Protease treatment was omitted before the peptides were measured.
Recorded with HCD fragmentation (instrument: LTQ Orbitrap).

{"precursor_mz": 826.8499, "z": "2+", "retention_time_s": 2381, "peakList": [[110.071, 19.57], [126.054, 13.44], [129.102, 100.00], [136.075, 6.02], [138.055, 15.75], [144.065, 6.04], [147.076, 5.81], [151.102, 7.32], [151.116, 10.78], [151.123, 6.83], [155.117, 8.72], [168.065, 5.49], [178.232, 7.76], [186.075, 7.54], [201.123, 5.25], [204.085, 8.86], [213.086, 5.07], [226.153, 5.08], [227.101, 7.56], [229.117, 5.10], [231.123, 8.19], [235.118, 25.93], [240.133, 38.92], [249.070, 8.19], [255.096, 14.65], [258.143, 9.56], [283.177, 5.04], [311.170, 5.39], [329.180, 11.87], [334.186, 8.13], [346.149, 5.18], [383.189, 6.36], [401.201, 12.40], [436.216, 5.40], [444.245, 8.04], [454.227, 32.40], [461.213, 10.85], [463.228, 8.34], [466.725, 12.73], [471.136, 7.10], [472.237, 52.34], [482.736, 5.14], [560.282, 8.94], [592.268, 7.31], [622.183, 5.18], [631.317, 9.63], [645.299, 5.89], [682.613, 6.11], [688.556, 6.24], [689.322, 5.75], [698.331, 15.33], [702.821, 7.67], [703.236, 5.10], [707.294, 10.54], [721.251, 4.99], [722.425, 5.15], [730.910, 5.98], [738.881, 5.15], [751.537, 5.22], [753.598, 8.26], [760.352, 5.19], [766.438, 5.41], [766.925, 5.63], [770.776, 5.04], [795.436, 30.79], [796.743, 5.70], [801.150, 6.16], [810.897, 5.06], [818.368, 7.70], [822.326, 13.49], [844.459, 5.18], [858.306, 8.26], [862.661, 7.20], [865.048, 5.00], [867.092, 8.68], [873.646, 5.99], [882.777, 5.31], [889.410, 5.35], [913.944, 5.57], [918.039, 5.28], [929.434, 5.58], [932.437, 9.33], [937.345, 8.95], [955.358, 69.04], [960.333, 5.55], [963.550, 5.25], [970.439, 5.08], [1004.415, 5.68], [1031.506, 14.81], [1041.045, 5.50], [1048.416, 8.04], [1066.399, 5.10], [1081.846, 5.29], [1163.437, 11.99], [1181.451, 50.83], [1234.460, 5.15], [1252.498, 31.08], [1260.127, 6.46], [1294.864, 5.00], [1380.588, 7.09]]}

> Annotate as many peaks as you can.
110.071 immonium H
144.065 b1
249.070 y2
255.096 b2-H2O
311.170 int EKA-H2O
329.180 int EKA
334.186 int PHV
383.189 b3-H2O
401.201 b3
444.245 a4
454.227 b4-H2O
461.213 int PEPH
463.228 int EPHV
466.725 b8²⁺
472.237 b4
560.282 int PEPHV
592.268 int PHVEE
622.183 y5
645.299 b11²⁺
689.322 int PEPHVE
698.331 b6
703.236 y6-H2O
707.294 int PHVEED
721.251 y6
858.306 y7
932.437 b8
937.345 y8-H2O
955.358 y8
1031.506 b9
1066.399 y9-H2O
1163.437 y10-H2O
1181.451 y10
1252.498 y11
1380.588 y12

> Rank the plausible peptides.
[+42.0106]-TEKAPEPHVEEDDD 0.99